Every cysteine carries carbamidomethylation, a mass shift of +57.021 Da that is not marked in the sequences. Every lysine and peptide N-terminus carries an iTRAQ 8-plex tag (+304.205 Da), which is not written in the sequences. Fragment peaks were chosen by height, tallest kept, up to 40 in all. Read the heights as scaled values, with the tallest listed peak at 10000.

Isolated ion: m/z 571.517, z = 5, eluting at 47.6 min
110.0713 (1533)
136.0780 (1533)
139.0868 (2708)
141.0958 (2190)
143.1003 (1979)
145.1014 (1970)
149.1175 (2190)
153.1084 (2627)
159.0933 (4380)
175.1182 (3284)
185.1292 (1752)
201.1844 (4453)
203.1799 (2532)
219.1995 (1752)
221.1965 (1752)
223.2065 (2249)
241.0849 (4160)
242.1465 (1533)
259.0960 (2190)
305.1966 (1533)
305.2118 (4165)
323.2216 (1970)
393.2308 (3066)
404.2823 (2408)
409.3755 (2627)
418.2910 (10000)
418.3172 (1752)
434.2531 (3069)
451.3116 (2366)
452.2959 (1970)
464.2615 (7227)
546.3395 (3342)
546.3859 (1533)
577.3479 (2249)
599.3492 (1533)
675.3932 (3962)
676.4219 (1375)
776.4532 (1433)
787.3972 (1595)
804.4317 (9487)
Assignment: LQEEIQLKEEAENNLAAFR, 0.90
Mods: only the fixed ones
Calculated monoisotopic mass: 2852.5493 Da
Bond coverage: 7 of 18
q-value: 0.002
Protein: Desmin (DES, A0ABI7XZW9)
Position in protein: 238-256
Organism: Felis catus
Observed mass: 2852.549 Da
Order not shown by the fragments: Q2-E3, I5-N14, A17-F18
Fragment annotation: 418.2910: b1, 804.4317: b4, 464.2615: y4, 305.2118: whole tag, 675.3932: b3, 175.1182: y1, 393.2308: y3, 577.3479: y5

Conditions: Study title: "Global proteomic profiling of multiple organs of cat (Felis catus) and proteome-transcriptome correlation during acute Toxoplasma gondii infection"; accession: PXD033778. Sample species: Felis catus. Conditions of this sample: time: 7 days post-infection. Enzyme: trypsin. Acquired on TripleTOF 5600.